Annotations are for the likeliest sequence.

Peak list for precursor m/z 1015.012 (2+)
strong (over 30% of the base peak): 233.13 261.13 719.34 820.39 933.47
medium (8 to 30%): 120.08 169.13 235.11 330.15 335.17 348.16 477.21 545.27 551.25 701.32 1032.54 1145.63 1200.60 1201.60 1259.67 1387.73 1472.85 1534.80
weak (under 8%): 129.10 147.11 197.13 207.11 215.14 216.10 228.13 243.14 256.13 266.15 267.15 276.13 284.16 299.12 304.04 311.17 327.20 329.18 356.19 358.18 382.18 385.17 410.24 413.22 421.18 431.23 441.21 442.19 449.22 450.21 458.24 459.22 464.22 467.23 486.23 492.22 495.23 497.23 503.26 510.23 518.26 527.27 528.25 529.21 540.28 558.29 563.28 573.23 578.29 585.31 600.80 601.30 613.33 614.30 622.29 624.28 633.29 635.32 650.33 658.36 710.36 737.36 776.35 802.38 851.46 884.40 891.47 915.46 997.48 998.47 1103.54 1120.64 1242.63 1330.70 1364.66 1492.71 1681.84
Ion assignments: 120.08 (imm. F), 129.10 (y1-H2O), 147.11 (y1), 197.13 (b2-CH4SO), 207.11 (int. SF-CO), 215.14 (int. LT), 228.13 (int. NL), 233.13 (a2), 235.11 (int. SF), 256.13 (int. PAS), 261.13 (b2), 276.13 (int. FGA), 284.16 (b3-CH4SO), 327.20 (int. NLV), 330.15 (b3-H2O), 335.17 (y3), 348.16 (b3), 356.19 (int. GANL), 382.18 (int. SFF), 385.17 (int. PASE), 431.23 (b4-CH4SO), 442.19 (int. PASEG), 458.24 (y9-H2O^2+), 464.22 (y4), 467.23 (y9^2+), 477.21 (b4-H2O), 495.23 (b4), 551.25 (y5), 573.23 (int. PASEGM), 578.29 (b5-CH4SO), 622.29 (y6), 624.28 (b5-H2O), 635.32 (b6-CH4SO), 701.32 (y7-H2O), 719.34 (y7), 802.38 (y8-H2O), 820.39 (y8), 884.40 (b8), 915.46 (y9-H2O), 933.47 (y9), 997.48 (b9), 1032.54 (y10), 1145.63 (y11), 1242.63 (y12-NH3), 1259.67 (y12), 1330.70 (y13), 1387.73 (y14), 1534.80 (y15)
Top hit: M[Oxidation]ISFFGANLVLTPASEGMK
Match confidence: 99%
PTMs: oxidation on M1; Chemical formula: C91H145N21O27S2; Theoretical neutral mass: 2028.0060 Da; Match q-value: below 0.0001; Protein match: Cysteine synthase (cysK_2, A0AAI8QFI1); Taxon: Helicobacter cinaedi; Observed mass: 2028.009 Da; Residues the ladder does not order: M1-I2, G17-M18

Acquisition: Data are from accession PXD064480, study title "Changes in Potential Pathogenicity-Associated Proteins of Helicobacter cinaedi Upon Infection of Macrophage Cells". The sample originates from Helicobacter cinaedi CCUG 18818 = ATCC BAA-847. Sample conditions: strain: ATCC BAA-847. Enzymatic digestion was performed using trypsin. Spectra were acquired on Q Exactive HF.